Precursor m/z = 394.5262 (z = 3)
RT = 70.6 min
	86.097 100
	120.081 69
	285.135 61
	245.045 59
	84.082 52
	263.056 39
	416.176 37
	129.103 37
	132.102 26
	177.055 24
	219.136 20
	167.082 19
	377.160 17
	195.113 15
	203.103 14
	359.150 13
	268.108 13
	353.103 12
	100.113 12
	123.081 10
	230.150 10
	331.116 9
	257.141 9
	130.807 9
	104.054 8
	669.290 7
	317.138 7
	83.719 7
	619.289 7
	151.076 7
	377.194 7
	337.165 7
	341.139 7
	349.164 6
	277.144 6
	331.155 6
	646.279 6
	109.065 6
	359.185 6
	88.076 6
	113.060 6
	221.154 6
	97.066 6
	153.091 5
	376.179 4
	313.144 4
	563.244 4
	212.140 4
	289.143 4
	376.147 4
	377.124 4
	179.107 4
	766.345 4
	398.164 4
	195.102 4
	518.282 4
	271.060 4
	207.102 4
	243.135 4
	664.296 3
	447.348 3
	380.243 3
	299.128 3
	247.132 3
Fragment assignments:
* 132.10 = y(1)
* 518.28 = y(4)
* 285.14 = b(2)
* 416.18 = b(3)
* 563.24 = b(4)
* 664.30 = b(5)
* 243.14 = y(2)-H2O
* 398.16 = b(3)-H2O
* 646.28 = b(5)-H2O
* 257.14 = a(2)
* 84.08 = imm. K-NH3
* 86.10 = imm. L/I
* 104.05 = imm. M
* 120.08 = imm. F
Top hit: FHMFTKEEL
Est. probability: 98%
Modifications: none
Theoretical neutral mass: 1180.5587 Da
Cleavages seen: 5 of 8
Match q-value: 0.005
Neutral mass: 1180.557 Da
Order not fixed by the main ion series: F1-H2, K6-E8

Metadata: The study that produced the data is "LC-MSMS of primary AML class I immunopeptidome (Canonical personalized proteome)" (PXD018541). The sample was taken from Homo sapiens. The peptides under study were measured in the absence of a protease digestion step. Measurements were performed with Q Exactive HF as the instrument.